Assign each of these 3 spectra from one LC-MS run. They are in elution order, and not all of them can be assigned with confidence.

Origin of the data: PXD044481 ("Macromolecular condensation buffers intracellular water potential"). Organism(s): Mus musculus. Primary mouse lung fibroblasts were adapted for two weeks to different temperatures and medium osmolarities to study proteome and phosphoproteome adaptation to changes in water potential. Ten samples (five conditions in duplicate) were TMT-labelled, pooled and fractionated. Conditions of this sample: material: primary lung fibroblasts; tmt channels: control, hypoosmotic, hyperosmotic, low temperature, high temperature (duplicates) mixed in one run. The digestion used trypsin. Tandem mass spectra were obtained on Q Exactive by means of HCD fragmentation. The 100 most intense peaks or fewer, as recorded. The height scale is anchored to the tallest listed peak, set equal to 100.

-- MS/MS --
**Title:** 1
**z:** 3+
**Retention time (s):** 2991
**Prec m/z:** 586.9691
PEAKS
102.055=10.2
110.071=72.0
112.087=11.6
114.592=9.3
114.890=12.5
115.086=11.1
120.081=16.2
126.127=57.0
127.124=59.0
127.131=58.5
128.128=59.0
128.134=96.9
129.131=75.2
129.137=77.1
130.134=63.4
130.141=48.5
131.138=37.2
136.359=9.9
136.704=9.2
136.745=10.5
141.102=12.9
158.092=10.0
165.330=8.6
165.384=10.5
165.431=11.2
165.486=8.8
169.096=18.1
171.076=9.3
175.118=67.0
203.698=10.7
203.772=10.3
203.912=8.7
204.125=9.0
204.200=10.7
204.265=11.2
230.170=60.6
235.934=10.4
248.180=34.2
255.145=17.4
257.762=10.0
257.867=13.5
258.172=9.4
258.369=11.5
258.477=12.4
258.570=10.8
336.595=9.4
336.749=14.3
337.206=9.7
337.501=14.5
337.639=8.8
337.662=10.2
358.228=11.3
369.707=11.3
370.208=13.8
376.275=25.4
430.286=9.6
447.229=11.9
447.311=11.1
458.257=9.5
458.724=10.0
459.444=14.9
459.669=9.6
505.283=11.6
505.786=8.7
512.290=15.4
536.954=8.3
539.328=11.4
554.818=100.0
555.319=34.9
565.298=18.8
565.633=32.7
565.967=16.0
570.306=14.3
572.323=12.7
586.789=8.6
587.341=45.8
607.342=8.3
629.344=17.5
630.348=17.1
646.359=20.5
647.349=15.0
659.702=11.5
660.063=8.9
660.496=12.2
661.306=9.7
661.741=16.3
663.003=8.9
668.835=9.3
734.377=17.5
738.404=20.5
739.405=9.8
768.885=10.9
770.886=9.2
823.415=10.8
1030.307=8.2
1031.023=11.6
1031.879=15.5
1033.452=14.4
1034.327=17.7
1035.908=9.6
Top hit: [TMT6plex]-DINGHPASEC[Carbamidomethyl]AK[TMT6plex] at M+2 (75%)
Measured neutral mass: 1757.885 Da (M+2 peak)
Annotated peaks:
immonium E: 102.055
immonium H: 110.071
reporter ion: 126.127
reporter ion: 127.124
reporter ion: 127.131
reporter ion: 128.128
reporter ion: 128.134
reporter ion: 129.131
reporter ion: 129.137
reporter ion: 130.134
reporter ion: 130.141
reporter ion: 131.138
cleaved tag: 230.170
y1: 376.275
a2: 430.286
y2: 447.311
b3: 572.323
y3: 607.342
b4: 629.344
b4 13C: 630.348
y5: 823.415

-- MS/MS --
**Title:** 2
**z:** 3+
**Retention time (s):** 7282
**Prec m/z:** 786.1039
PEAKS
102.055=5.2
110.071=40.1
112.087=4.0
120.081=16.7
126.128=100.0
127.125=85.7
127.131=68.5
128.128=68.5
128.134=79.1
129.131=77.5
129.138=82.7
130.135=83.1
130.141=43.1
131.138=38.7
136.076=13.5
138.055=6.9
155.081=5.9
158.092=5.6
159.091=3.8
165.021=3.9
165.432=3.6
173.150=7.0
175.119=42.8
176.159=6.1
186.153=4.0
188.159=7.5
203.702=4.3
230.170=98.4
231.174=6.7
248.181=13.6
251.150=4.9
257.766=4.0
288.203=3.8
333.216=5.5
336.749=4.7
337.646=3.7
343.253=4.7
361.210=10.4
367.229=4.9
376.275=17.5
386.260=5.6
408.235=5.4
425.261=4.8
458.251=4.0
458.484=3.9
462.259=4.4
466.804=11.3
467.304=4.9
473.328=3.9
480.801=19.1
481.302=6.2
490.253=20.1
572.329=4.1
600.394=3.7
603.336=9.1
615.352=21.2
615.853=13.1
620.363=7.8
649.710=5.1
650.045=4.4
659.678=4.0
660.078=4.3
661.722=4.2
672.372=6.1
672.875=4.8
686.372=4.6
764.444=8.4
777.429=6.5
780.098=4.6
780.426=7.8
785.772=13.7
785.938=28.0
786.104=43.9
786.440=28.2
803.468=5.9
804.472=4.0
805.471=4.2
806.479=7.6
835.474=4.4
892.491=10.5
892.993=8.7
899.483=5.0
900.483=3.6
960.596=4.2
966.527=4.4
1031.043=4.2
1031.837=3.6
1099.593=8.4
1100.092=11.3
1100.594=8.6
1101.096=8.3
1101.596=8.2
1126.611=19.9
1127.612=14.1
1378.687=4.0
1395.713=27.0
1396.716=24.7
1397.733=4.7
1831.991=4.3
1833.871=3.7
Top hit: [TMT6plex]-MELK[TMT6plex]PGDNLNVNFHLR at M+1 (99%)
Mods: a TMT 6/10/11-plex tag on the N-terminus and a TMT 6/10/11-plex tag on K4; Molecular formula: C99[13C]8H173N27[15N]2O28S; Matched intensity: 81%; Bond coverage: 12 of 15; Measured neutral mass: 2355.290 Da (M+1 peak)
Annotated peaks:
immonium E: 102.055
immonium H: 110.071
immonium R-NH3: 112.087
immonium F: 120.081
reporter ion: 126.128
reporter ion: 127.125
reporter ion: 127.131
reporter ion: 128.128
reporter ion: 128.134
reporter ion: 129.131
reporter ion: 129.138
reporter ion: 130.135
reporter ion: 130.141
reporter ion: 131.138
internal PG: 155.081
y1-NH3: 158.092
y1: 175.119
cleaved tag: 230.170
cleaved tag 13C: 231.174
internal HL: 251.150
y2: 288.203
a1: 333.216
b1: 361.210
y3-NH3: 408.235
y3: 425.261
a2: 462.259
b4(2+): 480.801
b4(2+) 13C: 481.302
b2: 490.253
y4: 572.329
internal ELK[TMT6plex]: 600.394
b3: 603.336
b7(2+): 615.352
b7(2+) 13C: 615.853
b8(2+): 672.372
b8(2+) 13C: 672.875
y5: 686.372
b10-NH3(2+): 777.429
parent-NH3(3+): 780.098
parent-NH3(3+) 13C: 780.426
parent(3+): 785.772
parent(3+) 13C: 786.104
parent(3+) 13C2: 786.440
b11(2+): 835.474
b12(2+): 892.491
b12(2+) 13C: 892.993
y7: 899.483
y7 13C: 900.483
b4: 960.596
y9: 1126.611
y9 13C: 1127.612
y12-NH3: 1378.687
y12: 1395.713
y12 13C: 1396.716

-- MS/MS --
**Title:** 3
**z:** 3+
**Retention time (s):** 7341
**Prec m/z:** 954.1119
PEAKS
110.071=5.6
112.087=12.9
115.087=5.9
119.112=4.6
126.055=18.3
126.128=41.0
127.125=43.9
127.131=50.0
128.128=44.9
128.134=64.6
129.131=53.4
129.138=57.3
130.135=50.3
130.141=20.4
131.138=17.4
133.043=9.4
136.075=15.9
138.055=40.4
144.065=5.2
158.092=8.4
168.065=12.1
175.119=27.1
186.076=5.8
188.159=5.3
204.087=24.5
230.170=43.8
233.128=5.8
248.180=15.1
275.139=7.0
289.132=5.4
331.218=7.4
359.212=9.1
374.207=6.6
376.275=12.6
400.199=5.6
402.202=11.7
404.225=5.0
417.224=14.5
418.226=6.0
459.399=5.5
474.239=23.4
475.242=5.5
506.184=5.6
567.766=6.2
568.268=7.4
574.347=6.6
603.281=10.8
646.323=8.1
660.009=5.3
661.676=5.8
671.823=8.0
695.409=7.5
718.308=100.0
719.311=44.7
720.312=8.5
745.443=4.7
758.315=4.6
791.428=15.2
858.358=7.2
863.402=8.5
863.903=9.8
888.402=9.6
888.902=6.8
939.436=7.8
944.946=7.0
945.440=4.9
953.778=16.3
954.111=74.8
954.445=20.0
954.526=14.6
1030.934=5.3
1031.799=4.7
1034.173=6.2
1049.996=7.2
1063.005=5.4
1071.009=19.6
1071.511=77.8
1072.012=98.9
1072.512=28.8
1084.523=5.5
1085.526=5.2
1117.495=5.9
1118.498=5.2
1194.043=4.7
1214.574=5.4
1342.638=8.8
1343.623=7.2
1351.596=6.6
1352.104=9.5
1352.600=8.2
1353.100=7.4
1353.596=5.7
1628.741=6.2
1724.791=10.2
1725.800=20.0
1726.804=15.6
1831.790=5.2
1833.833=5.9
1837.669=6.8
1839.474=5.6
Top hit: [TMT6plex]-EDEDPYRPPTSEELLTAYGC[Carbamidomethyl]MR at M+2 (99%)
Mods: a TMT 6/10/11-plex tag on the N-terminus and carbamidomethylation on C20; Molecular formula: C119[13C]4H189N30[15N]O43S2; Matched intensity: 66%; Bond coverage: 8 of 21; Measured neutral mass: 2859.314 Da (M+2 peak)
Annotated peaks:
immonium R-NH3: 112.087
reporter ion: 126.128
reporter ion: 127.125
reporter ion: 127.131
reporter ion: 128.128
reporter ion: 128.134
reporter ion: 129.131
reporter ion: 129.138
reporter ion: 130.135
reporter ion: 130.141
reporter ion: 131.138
immonium C(cam): 133.043
immonium Y: 136.075
y1-NH3: 158.092
y1: 175.119
cleaved tag: 230.170
y2-NH3: 289.132
a1: 331.218
b1: 359.212
internal PYR: 417.224
internal PYR 13C: 418.226
b2: 474.239
b2 13C: 475.242
y4-NH3: 506.184
b7(2+): 567.766
b7(2+) 13C: 568.268
b3: 603.281
b4: 718.308
b4 13C: 719.311
b4 13C2: 720.312
y7: 858.358
y18(2+): 1071.009
y18(2+) 13C: 1071.511
y18(2+) 13C2: 1072.012
y18(2+) 13C3: 1072.512
y9: 1084.523
y9 13C: 1085.526
b7-NH3: 1117.495
b7-NH3 13C: 1118.498
y15: 1724.791
y15 13C: 1725.800
y15 13C2: 1726.804